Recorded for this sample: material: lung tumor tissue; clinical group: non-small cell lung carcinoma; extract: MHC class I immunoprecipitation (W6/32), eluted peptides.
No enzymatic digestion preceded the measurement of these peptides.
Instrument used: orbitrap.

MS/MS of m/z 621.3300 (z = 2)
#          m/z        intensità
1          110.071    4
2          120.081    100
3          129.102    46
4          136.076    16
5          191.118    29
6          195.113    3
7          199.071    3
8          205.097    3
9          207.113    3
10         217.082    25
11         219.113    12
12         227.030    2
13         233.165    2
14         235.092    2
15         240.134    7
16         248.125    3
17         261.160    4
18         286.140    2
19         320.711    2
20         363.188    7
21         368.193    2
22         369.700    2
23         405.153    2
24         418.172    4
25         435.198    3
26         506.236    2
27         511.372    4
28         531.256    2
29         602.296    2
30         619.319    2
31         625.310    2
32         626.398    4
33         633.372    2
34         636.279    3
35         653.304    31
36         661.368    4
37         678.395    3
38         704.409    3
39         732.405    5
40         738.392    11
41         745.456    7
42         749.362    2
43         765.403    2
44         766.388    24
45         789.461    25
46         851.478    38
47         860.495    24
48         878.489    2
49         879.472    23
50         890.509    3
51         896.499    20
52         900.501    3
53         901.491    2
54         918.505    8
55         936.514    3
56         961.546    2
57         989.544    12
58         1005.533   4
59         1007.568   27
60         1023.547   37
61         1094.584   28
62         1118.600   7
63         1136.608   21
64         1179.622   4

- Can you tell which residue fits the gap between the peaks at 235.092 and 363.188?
  The spacing of 128.096 matches lysine (K), whose residue mass is 128.095.

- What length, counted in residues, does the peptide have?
  The peptide is 10 residues long.

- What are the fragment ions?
  235.092	y2
363.188	y3
745.456	y6
1023.547	y8
1094.584	y9
219.113	b2
653.304	b5
766.388	b6
879.472	b7
1007.568	b8
1136.608	b9
217.082	y2-H2O
1005.533	y8-H2O
636.279	b5-NH3
749.362	b6-NH3
1118.600	b9-H2O
191.118	a2
625.310	a5
738.392	a6
851.478	a7
435.198	YDR internal
506.236	AYDR internal
511.372	RLIK internal
120.081	Imm-F
136.076	Imm-Y

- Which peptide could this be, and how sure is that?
  FAYDRLIKES
Confidence in the match: near certain, 99%

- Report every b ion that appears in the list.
  b2, b5, b6, b7, b8 and b9.

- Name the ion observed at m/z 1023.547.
  The identity of the m/z 1023.547 peak is y8: the last 8 residues (YDRLIKES), charge 1+.